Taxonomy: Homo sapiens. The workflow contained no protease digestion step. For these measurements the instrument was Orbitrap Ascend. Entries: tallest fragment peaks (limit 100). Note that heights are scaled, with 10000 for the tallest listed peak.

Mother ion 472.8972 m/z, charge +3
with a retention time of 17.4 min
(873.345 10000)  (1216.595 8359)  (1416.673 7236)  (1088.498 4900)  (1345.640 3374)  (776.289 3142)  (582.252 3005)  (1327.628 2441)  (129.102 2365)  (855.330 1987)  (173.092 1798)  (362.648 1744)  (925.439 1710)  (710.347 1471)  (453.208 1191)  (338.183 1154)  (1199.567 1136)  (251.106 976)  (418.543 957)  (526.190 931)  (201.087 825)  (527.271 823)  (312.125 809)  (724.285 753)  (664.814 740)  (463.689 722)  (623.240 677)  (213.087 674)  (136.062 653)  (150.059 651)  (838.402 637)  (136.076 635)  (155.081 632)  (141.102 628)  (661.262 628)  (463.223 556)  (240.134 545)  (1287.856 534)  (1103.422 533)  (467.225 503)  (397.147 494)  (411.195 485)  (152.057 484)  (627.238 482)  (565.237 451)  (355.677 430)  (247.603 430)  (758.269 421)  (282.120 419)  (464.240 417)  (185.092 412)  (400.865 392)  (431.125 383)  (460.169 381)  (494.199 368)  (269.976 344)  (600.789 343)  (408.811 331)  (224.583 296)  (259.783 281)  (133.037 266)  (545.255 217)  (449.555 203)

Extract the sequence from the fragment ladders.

For the precursor at m/z 472.8972 in charge state 3+, the neutral mass is 1415.670 Da.

From the C-terminus, the y series, with water plus one proton (19.018) as its origin:
y2 338.183: +319.165 = possibly R + Y (order not shown)
y3 453.208: +115.025 = D
y4 582.252: +129.044 = E
y5 710.347: +128.095 = K
y6 838.402: +128.055 = Q
y7 925.439: +87.037 = S
y8 1088.498: +163.059 = Y
y9 1216.595: +128.097 = K
y10 1345.640: +129.045 = E
Going from the last y ion to the whole peptide (MH+): 71.04 = A

Result: AEKYSQKED[319.165], incomplete where a mass is shown.

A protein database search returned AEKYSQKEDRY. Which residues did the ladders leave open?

RY accounts for the 319.165 gap (calc. 319.164).
Peptide mass: 1415.668 Da (calculated).

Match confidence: 99%
Marked peaks:
y2	338.183
y3	453.208
y4	582.252
y5	710.347
y5++	355.677
y6	838.402
y7	925.439
y7++	463.223
y8	1088.498
y9	1216.595
y10	1345.640
b2	201.087
y6-NH3++	411.195
y9-NH3	1199.567
y10-H2O	1327.628
y10-NH3++	664.814
a2	173.092
parent-NH3+++	467.225
parent	1416.673
imm(Y)	136.076